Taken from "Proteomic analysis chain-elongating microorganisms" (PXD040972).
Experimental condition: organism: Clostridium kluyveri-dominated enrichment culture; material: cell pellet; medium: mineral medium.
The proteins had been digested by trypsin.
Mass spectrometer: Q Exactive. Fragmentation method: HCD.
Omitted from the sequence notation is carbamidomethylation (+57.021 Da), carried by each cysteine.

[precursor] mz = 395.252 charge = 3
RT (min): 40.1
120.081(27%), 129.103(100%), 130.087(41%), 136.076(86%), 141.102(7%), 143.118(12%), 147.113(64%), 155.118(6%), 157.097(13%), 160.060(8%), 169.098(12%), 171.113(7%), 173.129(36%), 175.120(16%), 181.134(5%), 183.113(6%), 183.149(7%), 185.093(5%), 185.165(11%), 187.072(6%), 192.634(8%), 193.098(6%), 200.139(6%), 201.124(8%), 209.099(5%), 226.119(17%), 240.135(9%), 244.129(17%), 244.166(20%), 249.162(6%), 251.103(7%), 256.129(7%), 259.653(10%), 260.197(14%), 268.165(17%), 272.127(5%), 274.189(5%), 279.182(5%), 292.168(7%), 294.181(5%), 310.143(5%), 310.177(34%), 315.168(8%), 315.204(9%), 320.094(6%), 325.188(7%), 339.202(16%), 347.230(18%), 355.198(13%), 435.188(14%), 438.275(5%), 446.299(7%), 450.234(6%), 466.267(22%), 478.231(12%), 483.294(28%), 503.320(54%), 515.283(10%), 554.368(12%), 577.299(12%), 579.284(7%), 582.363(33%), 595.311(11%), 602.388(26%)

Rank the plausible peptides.
KVSPAVVGVSIK
Match confidence: 99%
Close rivals: none close

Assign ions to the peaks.
129.10 is y1-18, 130.09 is y1-17, 147.11 is y1, 226.12 is int GVS-18, 244.13 is int GVS, 256.13 is int SPA, 260.20 is y2, 268.17 is int PAV, 315.20 is b3, 347.23 is y3, 355.20 is int VSPA, 446.30 is y4, 466.27 is b5-17, 483.29 is b5, 503.32 is y5, 554.37 is a6, 582.36 is b6, 602.39 is y6

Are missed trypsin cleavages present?
1 found, after K1.

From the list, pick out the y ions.
y1, y2, y3, y4, y5 and y6.